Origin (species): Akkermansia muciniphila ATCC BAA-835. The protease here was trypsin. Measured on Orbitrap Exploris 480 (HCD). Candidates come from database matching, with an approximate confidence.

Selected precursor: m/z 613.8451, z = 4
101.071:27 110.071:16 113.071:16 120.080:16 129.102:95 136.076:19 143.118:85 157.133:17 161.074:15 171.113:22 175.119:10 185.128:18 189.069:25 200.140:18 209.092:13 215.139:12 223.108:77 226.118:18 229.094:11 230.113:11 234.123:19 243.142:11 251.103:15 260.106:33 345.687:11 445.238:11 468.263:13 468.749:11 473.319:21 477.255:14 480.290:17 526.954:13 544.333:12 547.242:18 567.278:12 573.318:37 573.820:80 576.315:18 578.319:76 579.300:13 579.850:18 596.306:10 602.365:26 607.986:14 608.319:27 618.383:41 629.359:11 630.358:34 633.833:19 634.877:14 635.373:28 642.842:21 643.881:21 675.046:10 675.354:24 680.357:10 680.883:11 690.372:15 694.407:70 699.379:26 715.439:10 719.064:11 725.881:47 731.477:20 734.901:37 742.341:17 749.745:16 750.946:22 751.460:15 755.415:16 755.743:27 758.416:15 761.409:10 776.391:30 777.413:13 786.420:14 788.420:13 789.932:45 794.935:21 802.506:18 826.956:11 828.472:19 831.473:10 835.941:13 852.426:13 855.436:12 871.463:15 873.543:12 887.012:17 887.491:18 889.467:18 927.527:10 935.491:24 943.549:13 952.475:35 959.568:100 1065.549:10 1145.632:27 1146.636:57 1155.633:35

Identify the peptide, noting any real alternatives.
GLQMHIGSQLTQAKPFLEAVRK
Chance of being right: 99%
Runners-up: none in contention

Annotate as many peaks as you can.
mz,ion
959.568,y(8)
129.102,y(1)-H2O
143.118,a(2)
694.407,y(12)²⁺
952.475,b(9)
635.373,y(11)-NH3²⁺
101.071,immonium Q
602.365,y(5)
171.113,b(2)
750.946,y(13)²⁺
473.319,y(4)
643.881,y(11)²⁺
579.850,y(10)²⁺
887.012,y(16)²⁺
480.290,y(8)²⁺
120.080,immonium F
110.071,immonium H
634.877,y(11)-H2O²⁺
943.549,y(17)²⁺
544.333,y(9)²⁺
567.278,b(5)
629.359,y(17)³⁺
680.357,b(6)
761.409,y(20)³⁺
715.439,y(6)
675.046,y(18)³⁺
1065.549,b(10)
Likely interfering peptide: NKPHVNVGTIGHVDHGKTSLTAAITSVLAK (5+, m/z 613.94): b(4) 477.255, y(6) 618.383, b(6) 690.372, y(8) 802.506, y(9) 873.543